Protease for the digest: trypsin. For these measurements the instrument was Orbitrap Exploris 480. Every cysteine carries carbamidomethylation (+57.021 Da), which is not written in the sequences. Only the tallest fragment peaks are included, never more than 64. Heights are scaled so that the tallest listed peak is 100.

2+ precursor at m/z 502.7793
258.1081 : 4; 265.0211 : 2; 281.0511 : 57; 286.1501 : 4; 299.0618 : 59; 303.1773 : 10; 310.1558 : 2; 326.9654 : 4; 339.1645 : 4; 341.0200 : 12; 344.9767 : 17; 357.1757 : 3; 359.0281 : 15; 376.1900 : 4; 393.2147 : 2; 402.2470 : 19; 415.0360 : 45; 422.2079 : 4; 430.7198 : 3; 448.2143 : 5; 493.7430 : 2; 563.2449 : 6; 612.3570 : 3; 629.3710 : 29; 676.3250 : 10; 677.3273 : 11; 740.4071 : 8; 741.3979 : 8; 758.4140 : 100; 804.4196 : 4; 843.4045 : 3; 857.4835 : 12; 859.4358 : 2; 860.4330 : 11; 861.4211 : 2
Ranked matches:
- FVEQVVQR: confident, 99%
Formula: C45H73N13O13; Monoisotopic mass: 1003.5451 Da; Share of listed intensity explained: 42%; Cleavages seen: 5 of 7; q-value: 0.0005; Measured neutral mass: 1003.544 Da; Order taken from the database: Q4-V5, Q7-R8
Ions assigned:
* 758.4140 = y6
* 629.3710 = y5
* 402.2470 = y3
* 857.4835 = y7
* 303.1773 = y2
* 740.4071 = y6-H2O
* 741.3979 = y6-NH3
* 286.1501 = y2-NH3
* 339.1645 = internal-VEQ-H2O
* 376.1900 = b3
* 258.1081 = internal-EQ
* 357.1757 = internal-VEQ